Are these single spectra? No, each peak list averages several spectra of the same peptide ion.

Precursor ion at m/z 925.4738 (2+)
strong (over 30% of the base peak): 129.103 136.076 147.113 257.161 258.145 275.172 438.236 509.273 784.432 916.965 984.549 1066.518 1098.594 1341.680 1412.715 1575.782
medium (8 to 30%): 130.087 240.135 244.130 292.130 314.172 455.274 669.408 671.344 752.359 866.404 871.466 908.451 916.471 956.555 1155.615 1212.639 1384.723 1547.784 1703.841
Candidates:
1. RVAQTLDSINGGEAYQK | confident, 99%
Elemental formula: C78H128N24O28; Calculated mass: 1848.9330 Da; Cleavages seen: 12 of 16; Taxon: Escherichia coli
What each peak is: 147.113 [y1 +K]; 275.172 [y2 +Q]; 438.236 [y3 +Y]; 509.273 [y4 +A]; 752.359 [y7 +GGE]; 866.404 [y8 +N]; 1066.518 [y10 +SI]; 455.274 [b4]; 669.408 [b6 +TL]; 784.432 [b7 +D]; 871.466 [b8 +S]; 984.549 [b9 +I]; 1098.594 [b10 +N]; 1155.615 [b11 +G]; 1212.639 [b12 +G]; 1341.680 [b13 +E]; 671.344 [b13 2+]; 1412.715 [b14 +A]; 1575.782 [b15 +Y]; 1703.841 [b16 +Q]; 129.103 [y1-H2O]; 130.087 [y1-NH3]; 257.161 [y2-H2O]; 258.145 [y2-NH3]; 956.555 [a9]; 1384.723 [a14]; 1547.784 [a15]; 916.471 [precursor-H2O 2+]; 916.965 [precursor-NH3 2+]; 292.130 [internal YQ]; 136.076 [imm(Y)]

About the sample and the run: The sample comes from Escherichia coli. Fragmentation used: HCD.